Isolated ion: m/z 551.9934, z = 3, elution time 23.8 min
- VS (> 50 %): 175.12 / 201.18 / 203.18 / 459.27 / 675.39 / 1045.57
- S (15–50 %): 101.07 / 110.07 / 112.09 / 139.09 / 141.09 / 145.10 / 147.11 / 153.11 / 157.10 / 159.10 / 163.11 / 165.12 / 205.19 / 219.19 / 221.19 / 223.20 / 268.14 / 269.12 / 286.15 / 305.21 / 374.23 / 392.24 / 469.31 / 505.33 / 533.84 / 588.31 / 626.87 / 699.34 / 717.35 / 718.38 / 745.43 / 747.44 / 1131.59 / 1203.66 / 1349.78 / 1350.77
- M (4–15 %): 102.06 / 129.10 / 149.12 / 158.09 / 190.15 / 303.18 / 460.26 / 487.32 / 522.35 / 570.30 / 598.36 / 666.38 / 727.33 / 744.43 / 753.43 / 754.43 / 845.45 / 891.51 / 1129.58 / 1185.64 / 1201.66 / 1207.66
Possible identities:
1. [iTRAQ8plex]-SLK[iTRAQ8plex]EEGVQR	firm, 99%
PTMs: an iTRAQ 8-plex tag on the N-terminus and an iTRAQ 8-plex tag on K3
Chemical formula: C57[13C]14H124N20[15N]2O22
Calculated monoisotopic mass: 1652.9671 Da
Intensity explained: 33%
Backbone bonds with an ion: 8 of 8
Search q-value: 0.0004
What each peak is: 101.07 [Imm-Q], 102.06 [Imm-E], 112.09 [Imm-R-NH3], 158.09 [y1-NH3], 175.12 [y1], 286.15 [y2-NH3], 303.18 [y2], 305.21 [intact tag], 392.24 [b1], 459.27 [y4], 469.31 [b3^2], 487.32 [b2-H2O], 505.33 [b2], 533.84 [b4^2], 570.30 [y5-H2O], 588.31 [y5], 598.36 [b5^2], 626.87 [b6^2], 699.34 [y6-H2O], 717.35 [y6]

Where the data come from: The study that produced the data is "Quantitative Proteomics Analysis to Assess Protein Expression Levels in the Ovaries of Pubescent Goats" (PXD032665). Taxon: Capra hircus. Conditions of this sample: strain: Anhui white goat; material: ovary; itraq mix: prepubertal and pubertal ovaries. Proteolysis was carried out with trypsin. MS/MS acquired on Q Exactive HF.